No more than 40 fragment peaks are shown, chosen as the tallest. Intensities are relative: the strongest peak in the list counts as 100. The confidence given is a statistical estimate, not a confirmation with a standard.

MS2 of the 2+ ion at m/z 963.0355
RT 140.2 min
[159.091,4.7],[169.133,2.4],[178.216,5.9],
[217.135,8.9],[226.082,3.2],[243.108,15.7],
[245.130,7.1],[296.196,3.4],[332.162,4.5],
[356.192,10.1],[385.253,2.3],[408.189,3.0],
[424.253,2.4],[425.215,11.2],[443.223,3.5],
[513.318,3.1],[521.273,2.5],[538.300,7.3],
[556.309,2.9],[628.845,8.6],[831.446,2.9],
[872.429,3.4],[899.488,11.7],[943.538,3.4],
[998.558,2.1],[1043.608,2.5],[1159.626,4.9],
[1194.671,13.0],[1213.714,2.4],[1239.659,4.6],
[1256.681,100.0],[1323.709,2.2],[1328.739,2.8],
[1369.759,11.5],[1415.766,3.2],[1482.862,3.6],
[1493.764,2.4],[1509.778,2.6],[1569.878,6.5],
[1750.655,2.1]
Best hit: NQLSLLPPYIC[Carbamidomethyl]QLPLR
Certainty: 90%
Alternative assignments: none
Modifications: carbamidomethylation on C11 | Calculated mass: 1924.0604 Da | Precursor error: -2.1 ppm | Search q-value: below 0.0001 | Taxon: Homo sapiens | Measured neutral mass: 1924.056 Da
Matched peaks: 226.08 (b2-NH3) | 243.11 (b2) | 356.19 (b3) | 385.25 (y3) | 425.22 (b4-H2O) | 443.22 (b4) | 538.30 (b5-H2O) | 556.31 (b5) | 628.85 (y10^2) | 1159.63 (y9) | 1239.66 (y10-NH3) | 1256.68 (y10) | 1369.76 (y11) | 1482.86 (y12) | 1569.88 (y13)

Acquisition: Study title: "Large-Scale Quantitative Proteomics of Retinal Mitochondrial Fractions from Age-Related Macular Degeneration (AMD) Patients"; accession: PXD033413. The material is from Homo sapiens. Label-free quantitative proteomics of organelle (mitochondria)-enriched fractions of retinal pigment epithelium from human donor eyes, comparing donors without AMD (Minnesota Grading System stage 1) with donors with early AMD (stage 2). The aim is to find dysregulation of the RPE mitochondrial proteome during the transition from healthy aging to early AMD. Recorded for this sample: material: retinal pigment epithelium, organelle-enriched fraction; clinical group: early AMD (Minnesota Grading System stage 2). Enzyme: trypsin. MS instrument: Orbitrap Fusion Lumos.